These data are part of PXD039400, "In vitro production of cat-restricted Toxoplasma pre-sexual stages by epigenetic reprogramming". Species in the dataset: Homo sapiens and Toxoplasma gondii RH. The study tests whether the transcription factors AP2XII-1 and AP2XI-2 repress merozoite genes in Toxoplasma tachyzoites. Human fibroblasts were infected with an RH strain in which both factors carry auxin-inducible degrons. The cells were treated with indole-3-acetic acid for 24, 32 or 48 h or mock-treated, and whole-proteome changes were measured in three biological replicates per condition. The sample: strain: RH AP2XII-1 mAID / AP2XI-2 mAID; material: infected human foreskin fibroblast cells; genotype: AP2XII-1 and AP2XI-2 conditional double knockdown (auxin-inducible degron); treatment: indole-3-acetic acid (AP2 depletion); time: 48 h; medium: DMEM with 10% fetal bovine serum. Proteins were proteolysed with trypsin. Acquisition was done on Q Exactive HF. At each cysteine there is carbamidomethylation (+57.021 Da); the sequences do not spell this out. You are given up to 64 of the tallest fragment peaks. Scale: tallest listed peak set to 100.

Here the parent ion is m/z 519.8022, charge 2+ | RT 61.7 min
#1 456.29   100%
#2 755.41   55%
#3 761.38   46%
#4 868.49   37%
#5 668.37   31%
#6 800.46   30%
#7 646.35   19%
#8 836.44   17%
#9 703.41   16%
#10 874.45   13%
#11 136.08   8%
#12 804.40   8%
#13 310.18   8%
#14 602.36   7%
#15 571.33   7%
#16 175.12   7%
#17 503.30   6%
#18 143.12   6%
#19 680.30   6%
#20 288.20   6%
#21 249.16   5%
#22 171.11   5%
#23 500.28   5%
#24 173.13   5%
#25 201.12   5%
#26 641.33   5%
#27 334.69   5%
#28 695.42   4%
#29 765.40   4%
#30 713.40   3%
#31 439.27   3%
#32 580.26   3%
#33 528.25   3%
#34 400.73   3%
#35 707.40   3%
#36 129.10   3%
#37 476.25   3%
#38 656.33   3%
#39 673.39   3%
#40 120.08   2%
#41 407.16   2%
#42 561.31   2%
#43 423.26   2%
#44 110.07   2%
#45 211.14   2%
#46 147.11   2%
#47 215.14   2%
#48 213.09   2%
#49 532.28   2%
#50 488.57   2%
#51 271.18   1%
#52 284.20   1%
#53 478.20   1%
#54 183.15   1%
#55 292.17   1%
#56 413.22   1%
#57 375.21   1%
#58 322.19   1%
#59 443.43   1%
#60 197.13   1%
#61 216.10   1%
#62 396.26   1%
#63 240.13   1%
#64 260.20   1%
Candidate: AVISPDPALR, probability 0.99
Mods: none; Formula: C46H79N13O14; Monoisotopic mass: 1037.5869 Da; Precursor error: +2.8 ppm; Explained intensity: 51%; Bond coverage: 7 of 9; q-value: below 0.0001; Source protein: HEAT repeat-containing protein (BN1205_026320, B6KJ39); Position in protein: 12-21; Observed mass: 1037.590 Da; Residues the ladder does not order: A1-V2, P7-A8
Identified fragments:
| m/z | ion |
|---|---|
| 175.12 | y1 |
| 288.20 | y2 |
| 456.29 | y4 |
| 571.33 | y5 |
| 668.37 | y6 |
| 334.69 | y6^2+ |
| 755.41 | y7 |
| 868.49 | y8 |
| 171.11 | b2 |
| 284.20 | b3 |
| 271.18 | y2-NH3 |
| 439.27 | y4-NH3 |
| 143.12 | a2 |
| 173.13 | internal IS-CO |
| 201.12 | internal IS |
| 213.09 | internal PD |